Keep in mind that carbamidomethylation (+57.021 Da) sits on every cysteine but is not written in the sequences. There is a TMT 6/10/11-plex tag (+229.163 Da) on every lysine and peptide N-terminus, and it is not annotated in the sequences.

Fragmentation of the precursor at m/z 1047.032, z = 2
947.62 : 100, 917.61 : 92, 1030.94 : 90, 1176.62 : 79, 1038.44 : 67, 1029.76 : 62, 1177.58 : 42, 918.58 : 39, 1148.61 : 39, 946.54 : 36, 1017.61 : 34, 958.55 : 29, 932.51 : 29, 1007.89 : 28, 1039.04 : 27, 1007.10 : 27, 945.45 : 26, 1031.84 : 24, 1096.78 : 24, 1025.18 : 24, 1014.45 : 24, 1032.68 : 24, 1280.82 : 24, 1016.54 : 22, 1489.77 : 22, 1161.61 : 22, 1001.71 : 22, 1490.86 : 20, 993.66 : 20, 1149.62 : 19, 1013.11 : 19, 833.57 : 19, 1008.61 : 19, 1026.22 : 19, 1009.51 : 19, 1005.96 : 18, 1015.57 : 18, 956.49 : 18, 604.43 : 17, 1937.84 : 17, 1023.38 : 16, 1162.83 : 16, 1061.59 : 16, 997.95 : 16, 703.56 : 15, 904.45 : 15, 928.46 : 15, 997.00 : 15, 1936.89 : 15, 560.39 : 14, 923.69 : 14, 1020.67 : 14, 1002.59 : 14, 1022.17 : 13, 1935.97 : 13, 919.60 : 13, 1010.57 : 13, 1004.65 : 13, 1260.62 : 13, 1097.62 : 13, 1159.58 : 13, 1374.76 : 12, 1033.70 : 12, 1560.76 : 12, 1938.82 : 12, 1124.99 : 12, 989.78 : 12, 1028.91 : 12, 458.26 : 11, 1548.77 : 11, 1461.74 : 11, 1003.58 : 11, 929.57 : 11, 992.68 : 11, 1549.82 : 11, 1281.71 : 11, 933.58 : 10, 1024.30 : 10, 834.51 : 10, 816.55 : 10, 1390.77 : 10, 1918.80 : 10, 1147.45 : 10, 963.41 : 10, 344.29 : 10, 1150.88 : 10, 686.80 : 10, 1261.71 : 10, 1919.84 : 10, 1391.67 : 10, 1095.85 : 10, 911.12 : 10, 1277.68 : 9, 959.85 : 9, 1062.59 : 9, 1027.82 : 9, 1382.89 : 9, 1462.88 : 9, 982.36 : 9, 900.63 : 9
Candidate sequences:
1) NNSSSNVEDTIVALNMR, 0.99
Calculated mass: 2092.0422 Da; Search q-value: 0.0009; From protein: Nuclear pore complex protein Nup98-Nup96 (Nup98, Q6PFD9); Protein positions: 678-694; Organism: Mus musculus; Measured neutral mass: 2092.049 Da
Assigned peaks: 604.43 is y5+; 703.56 is y6+; 816.55 is y7+; 917.61 is y8+; 1161.61 is y10+; 1374.76 is y12+; 1461.74 is y13+; 1548.77 is y14+; 344.29 is b1+; 458.26 is b2+; 833.57 is b6+; 932.51 is b7+; 1061.59 is b8+; 1176.62 is b9+; 1277.68 is b10+; 1390.77 is b11+; 1489.77 is b12+; 1560.76 is b13+; 1159.58 is b9-NH3+; 904.45 is a7+; 1148.61 is a9+; 1260.62 is b10-NH3+ or y11+; 1038.44 is precursor-H2O++; 834.51 is b6+ 13C; 918.58 is y8+ 13C; 933.58 is b7+ 13C; 1062.59 is b8+ 13C; 1177.58 is b9+ 13C; 1391.67 is b11+ 13C; 1462.88 is y13+ 13C; 1490.86 is b12+ 13C; 1549.82 is y14+ 13C

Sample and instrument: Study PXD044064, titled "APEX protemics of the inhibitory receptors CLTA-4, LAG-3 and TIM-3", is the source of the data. Sample source (organism): Mus musculus. Conditions of this sample: strain: CL4 TCR transgenic BALB/c; material: CD8+ cytotoxic T cells; medium: IL-2 medium; extract: streptavidin pull-down of APEX2 biotinylated proteins. Peptides were generated by digestion with trypsin. Tandem mass spectra were obtained on Orbitrap Fusion by means of CID fragmentation. The fragment scans are low resolution (about ±0.5 m/z).